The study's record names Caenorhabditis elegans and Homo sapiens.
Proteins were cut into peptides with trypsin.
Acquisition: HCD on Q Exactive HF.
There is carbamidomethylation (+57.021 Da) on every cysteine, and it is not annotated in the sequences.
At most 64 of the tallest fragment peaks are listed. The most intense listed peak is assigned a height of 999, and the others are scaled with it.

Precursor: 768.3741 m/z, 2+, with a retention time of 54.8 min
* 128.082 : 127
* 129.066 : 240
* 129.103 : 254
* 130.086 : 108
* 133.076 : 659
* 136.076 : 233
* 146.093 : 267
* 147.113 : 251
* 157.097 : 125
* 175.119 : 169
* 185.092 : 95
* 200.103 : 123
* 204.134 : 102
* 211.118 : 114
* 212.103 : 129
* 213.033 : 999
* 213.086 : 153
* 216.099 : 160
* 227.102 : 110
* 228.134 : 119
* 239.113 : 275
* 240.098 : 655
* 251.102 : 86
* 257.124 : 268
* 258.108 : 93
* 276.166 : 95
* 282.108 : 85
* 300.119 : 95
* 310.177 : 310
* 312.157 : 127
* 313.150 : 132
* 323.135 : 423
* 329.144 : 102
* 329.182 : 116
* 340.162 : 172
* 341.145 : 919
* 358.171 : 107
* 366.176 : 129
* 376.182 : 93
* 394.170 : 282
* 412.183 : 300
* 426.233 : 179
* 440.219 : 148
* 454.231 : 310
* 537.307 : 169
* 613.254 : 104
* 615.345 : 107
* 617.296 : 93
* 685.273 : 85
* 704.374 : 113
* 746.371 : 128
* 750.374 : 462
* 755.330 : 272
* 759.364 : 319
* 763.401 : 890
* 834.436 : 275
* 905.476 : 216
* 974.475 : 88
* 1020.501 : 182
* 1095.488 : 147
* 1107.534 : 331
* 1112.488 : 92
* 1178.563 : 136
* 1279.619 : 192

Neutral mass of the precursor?
In daltons, 1534.734, from (m/z − 1.00728) × 2.

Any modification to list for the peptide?
No, none.

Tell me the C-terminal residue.
That is lysine (K).

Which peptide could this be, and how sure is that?
QQTASDAAPENIYK
How sure: very high

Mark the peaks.
341.145 → b3-NH3
763.401 → y6
240.098 → b2-NH3
1107.534 → y10
759.364 → p-H2O++
310.177 → y2
454.231 → internal PENI
412.183 → b4-NH3
834.436 → y7
239.113 → b2-H2O
755.330 → b8-H2O
257.124 → b2
129.103 → y1-H2O
147.113 → y1
136.076 → imm Y
905.476 → y8
1279.619 → y12
1020.501 → y9
340.162 → b3-H2O
537.307 → y4
1178.563 → y11
746.371 → y6-NH3
228.134 → internal NI
227.102 → internal PE
130.086 → y1-NH3
358.171 → b3
613.254 → b6-H2O
617.296 → internal PENIY
258.108 → internal DAA
685.273 → b7-NH3

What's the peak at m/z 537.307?
The peak at m/z 537.307 is assigned to y4, which represents the last 4 residues (NIYK), charge 1+.

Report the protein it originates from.
Protein isy-1 (isy-1, Q20716, Caenorhabditis elegans), residues 199 to 212.

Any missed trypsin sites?
Zero missed sites.